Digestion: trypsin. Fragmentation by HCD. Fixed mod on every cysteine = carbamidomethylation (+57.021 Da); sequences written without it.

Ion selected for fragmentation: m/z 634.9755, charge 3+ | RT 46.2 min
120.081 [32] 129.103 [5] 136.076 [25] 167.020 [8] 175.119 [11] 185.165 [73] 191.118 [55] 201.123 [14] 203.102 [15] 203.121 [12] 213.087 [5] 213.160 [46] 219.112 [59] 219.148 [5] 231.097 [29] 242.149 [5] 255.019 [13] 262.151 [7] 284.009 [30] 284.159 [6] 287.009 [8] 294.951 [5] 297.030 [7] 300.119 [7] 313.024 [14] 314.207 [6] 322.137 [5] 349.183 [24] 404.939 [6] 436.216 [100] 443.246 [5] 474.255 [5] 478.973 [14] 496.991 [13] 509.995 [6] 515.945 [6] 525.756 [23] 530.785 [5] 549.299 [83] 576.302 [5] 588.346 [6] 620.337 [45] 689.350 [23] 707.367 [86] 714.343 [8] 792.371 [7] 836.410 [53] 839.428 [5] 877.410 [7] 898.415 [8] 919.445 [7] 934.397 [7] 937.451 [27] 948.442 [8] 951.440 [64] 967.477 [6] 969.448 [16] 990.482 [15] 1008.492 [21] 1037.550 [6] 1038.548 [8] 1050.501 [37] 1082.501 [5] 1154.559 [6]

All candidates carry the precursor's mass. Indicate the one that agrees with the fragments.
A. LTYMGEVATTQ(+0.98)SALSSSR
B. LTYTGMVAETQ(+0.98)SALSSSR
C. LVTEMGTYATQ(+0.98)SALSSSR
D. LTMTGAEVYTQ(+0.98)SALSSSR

The answer is C. A count of matched b and y ions gives 9 for A, 9 for B, 13 for C and 9 for D.

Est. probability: 99%
Identified fragments: 136.076 [immonium Y], 175.119 [y1], 185.165 [a2], 201.123 [int. VT], 203.102 [int. TE-CO], 213.087 [int. TE-H2O], 213.160 [b2], 231.097 [int. TE], 262.151 [y2], 314.207 [b3], 322.137 [int. GTY], 349.183 [y3], 436.216 [y4], 443.246 [b4], 549.299 [y5], 620.337 [y6], 689.350 [y7-H2O], 707.367 [y7], 714.343 [b7-H2O], 836.410 [y8], 877.410 [b8-H2O], 919.445 [y9-H2O], 937.451 [y9], 948.442 [b9-H2O], 990.482 [y10-H2O], 1008.492 [y10]